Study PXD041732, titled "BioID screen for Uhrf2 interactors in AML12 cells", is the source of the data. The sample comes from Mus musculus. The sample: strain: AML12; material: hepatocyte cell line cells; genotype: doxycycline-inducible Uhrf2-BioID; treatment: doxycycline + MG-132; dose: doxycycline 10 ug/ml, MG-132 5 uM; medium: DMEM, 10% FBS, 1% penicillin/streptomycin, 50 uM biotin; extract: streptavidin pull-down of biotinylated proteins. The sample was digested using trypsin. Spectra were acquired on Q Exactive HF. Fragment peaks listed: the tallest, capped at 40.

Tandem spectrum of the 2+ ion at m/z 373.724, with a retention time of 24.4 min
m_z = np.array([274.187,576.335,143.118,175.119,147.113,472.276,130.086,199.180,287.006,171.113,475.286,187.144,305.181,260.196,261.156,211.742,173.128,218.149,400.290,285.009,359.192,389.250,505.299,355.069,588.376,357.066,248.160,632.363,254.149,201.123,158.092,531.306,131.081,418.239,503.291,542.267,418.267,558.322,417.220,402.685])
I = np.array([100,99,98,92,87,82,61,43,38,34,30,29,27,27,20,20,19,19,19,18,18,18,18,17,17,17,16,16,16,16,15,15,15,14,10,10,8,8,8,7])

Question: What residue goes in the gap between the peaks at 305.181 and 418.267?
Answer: The match is leucine or isoleucine (L/I): gap 113.086, residue mass 113.084.

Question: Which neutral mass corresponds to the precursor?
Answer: 745.433 Da. Working: subtract the proton mass 1.00728 from the m/z, then multiply by 2.

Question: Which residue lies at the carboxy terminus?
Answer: Lysine, symbol K.

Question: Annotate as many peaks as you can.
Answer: 147.113 y1 | 218.149 y2 | 305.181 y3 | 418.267 y4 | 505.299 y5 | 576.335 y6 | 171.113 b2 | 130.086 y1-NH3 | 201.123 y2-NH3 | 558.322 y6-H2O | 143.118 a2 | 359.192 internal ASLS

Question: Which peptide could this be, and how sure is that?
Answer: AVASLSAK
Estimated confidence: 0.99

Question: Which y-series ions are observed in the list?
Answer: y1, y2, y3, y4, y5 and y6.

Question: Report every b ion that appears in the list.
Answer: b2.

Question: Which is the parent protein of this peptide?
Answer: Nucleoprotein TPR (Tpr, F6ZDS4), residues 524 to 531.